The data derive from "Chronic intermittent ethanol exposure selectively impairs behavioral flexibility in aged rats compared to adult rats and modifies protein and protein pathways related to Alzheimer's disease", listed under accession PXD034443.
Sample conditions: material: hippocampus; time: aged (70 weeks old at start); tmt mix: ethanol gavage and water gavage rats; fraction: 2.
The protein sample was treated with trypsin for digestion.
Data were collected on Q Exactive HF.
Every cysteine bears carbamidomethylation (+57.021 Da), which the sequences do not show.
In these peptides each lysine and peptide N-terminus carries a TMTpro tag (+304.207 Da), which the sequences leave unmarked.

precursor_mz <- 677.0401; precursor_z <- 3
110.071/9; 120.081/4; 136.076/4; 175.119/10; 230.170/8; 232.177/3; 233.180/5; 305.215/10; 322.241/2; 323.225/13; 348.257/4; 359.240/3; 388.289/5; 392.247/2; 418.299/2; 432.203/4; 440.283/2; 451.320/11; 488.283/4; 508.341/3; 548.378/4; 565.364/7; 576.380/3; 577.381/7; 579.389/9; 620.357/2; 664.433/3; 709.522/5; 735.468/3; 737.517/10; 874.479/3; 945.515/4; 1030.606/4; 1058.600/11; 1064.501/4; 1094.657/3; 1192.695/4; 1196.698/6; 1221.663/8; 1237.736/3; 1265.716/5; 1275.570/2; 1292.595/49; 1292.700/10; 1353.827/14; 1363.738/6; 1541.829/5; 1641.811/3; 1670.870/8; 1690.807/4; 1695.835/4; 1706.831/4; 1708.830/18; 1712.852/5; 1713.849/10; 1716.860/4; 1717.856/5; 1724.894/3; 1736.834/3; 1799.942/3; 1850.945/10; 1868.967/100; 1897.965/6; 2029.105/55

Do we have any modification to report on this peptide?
No, there is none to report.

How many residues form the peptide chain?
The peptide has 12 residues.

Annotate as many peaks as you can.
m/z 175.119: y1
m/z 359.240: y3
m/z 488.283: y4
m/z 1064.501: y9
m/z 1292.595: y11
m/z 737.517: b1
m/z 1094.657: b4
m/z 1265.716: b6
m/z 1541.829: b8
m/z 1670.870: b9
m/z 1275.570: y11-NH3
m/z 709.522: a1
m/z 2029.105: precursor
m/z 120.081: F immonium
m/z 305.215: intact tag

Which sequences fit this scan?
KPMEGNFEEIAR
Estimated probability: 99%

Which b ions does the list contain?
b1, b4, b6, b8 and b9.

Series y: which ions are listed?
y1, y3, y4, y9 and y11.

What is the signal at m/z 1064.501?
The peak at m/z 1064.501 is y9: the last 9 residues (EGNFEEIAR), charge 1+.